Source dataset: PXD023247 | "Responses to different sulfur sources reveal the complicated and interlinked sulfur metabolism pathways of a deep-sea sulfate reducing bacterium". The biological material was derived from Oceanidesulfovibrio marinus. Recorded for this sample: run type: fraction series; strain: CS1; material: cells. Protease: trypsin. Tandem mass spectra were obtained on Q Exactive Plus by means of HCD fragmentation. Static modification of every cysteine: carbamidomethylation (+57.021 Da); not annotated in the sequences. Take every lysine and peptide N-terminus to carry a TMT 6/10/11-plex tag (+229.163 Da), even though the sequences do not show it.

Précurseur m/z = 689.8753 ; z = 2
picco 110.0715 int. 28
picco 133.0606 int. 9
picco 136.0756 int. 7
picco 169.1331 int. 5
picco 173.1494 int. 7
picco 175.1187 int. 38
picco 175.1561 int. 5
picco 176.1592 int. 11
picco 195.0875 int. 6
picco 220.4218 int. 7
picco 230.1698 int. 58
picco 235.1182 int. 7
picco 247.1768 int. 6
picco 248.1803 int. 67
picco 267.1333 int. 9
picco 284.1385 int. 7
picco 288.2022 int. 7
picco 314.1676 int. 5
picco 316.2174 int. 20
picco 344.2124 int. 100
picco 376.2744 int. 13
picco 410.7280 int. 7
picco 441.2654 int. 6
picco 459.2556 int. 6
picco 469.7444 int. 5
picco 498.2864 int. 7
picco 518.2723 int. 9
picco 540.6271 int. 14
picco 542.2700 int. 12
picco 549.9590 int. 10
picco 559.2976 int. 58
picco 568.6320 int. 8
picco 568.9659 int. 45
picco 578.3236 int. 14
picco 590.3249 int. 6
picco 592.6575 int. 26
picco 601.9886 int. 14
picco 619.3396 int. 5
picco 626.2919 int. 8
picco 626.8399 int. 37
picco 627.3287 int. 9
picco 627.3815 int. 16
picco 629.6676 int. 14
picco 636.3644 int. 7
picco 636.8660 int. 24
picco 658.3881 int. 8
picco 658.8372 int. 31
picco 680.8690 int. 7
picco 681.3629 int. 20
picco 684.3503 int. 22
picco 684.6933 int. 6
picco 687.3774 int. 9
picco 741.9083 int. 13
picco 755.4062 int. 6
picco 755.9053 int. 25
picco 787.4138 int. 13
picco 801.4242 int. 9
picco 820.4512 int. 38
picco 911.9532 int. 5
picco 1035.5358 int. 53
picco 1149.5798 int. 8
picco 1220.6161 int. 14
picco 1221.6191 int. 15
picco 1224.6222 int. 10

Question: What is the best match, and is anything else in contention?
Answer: NPHLEPWTR
ID confidence: 99%
Next best: none found

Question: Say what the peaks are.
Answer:
110.0715,immonium H
175.1187,y1
230.1698,whole tag
316.2174,a1
344.2124,b1
410.7280,b5^2
441.2654,b2
459.2556,b6^2
469.7444,y7^2
518.2723,y8^2
542.2700,y4-NH3
559.2976,y4
578.3236,b3
680.8690,precursor-H2O^2
681.3629,precursor-NH3^2
801.4242,y6
820.4512,b5
1035.5358,y8

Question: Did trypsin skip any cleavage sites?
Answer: None.